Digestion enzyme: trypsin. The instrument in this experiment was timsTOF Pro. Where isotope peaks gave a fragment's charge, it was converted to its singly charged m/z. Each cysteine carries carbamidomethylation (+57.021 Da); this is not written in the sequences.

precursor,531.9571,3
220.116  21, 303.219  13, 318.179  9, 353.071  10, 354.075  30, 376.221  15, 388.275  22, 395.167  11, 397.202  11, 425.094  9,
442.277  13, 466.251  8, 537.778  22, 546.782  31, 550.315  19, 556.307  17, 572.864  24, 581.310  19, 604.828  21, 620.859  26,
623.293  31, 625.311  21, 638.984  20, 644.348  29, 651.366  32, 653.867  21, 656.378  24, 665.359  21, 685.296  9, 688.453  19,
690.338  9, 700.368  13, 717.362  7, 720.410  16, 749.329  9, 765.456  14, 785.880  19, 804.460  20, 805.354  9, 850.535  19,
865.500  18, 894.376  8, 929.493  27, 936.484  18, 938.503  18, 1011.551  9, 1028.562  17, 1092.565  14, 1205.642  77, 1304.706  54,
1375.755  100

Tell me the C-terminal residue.
Arginine (R).

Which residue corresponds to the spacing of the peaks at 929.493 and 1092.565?
That is a gap of 163.072, so it matches tyrosine (Y) (residue mass 163.063).

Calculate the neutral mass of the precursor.
1592.849 Da, where the mass equals 3 times (m/z − 1.00728).

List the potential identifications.
AFAVIYTLQM[Oxidation]HKR 99%

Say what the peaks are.
303.219 y2, 929.493 y7, 1092.565 y8, 546.782 y8 2+, 1205.642 y9, 1304.706 y10, 1375.755 y11, 665.359 b6, 651.366 y5-CH4SO, 865.500 y7-CH4SO, 1028.562 y8-CH4SO, 537.778 y8-H2O 2+, 644.348 y10-NH3 2+, 318.179 int. FAV, 376.221 int. VIY

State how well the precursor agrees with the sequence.
Referenced to the computed m/z of 531.9572, the error is -0.2 ppm.